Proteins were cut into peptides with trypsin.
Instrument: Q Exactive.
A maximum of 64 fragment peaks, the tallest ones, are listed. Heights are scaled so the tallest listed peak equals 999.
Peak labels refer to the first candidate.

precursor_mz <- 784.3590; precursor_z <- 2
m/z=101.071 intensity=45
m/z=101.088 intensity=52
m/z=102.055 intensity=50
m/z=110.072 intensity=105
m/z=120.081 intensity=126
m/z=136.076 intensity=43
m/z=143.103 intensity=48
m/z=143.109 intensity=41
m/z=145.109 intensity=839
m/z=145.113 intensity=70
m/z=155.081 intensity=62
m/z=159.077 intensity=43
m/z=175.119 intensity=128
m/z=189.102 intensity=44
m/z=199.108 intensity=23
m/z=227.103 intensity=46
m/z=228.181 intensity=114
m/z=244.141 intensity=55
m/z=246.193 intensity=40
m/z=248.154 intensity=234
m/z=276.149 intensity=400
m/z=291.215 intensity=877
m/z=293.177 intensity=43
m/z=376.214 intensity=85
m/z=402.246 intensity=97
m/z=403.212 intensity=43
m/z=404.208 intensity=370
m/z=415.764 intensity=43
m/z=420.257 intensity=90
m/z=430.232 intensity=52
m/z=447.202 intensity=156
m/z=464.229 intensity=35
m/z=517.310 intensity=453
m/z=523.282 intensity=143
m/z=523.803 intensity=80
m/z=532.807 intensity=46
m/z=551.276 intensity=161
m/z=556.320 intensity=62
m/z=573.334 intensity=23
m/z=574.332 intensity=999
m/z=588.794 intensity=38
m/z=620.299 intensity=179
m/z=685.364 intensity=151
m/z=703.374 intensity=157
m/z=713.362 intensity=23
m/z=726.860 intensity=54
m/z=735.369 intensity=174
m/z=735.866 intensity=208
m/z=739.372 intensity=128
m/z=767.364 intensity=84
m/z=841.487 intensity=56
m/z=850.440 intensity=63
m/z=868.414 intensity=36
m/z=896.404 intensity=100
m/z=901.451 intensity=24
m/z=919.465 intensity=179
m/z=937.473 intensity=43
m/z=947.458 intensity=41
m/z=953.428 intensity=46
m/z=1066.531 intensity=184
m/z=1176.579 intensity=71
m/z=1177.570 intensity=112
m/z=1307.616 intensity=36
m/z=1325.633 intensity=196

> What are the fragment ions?
- 291.215: y1 +K(itraq4)
- 420.257: y2 +E
- 517.310: y3 +P
- 574.332: y4 +G
- 703.374: y5 +E
- 850.440: y6 +F
- 276.149: b1 +(itraq4)-M
- 404.208: b2 +Q
- 551.276: b3 +F
- 402.246: y2-H2O
- 556.320: y4-H2O
- 685.364: y5-H2O
- 919.465: y7-H3PO4
- 1066.531: y8-H3PO4
- 620.299: b4-H3PO4
- 767.364: b5-H3PO4
- 896.404: b6-H3PO4
- 953.428: b7-H3PO4
- 248.154: a1
- 376.214: a2
- 523.282: a3
- 735.369: parent-H3PO4(2+)
- 155.081: int. GP
- 199.108: int. PE-CO
- 227.103: int. PE
- 101.071: imm Q
- 102.055: imm E
- 120.081: imm F
- 145.109: whole tag
- 735.866: parent-H3PO4(2+) M+1

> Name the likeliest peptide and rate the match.
(itraq4)-MQFS(ph)FEGPEK(itraq4)
How sure: 99%

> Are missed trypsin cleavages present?
None were missed.

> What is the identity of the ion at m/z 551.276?
The signal at m/z 551.276 corresponds to b3, namely the first 3 residues (MQF), charge 1+.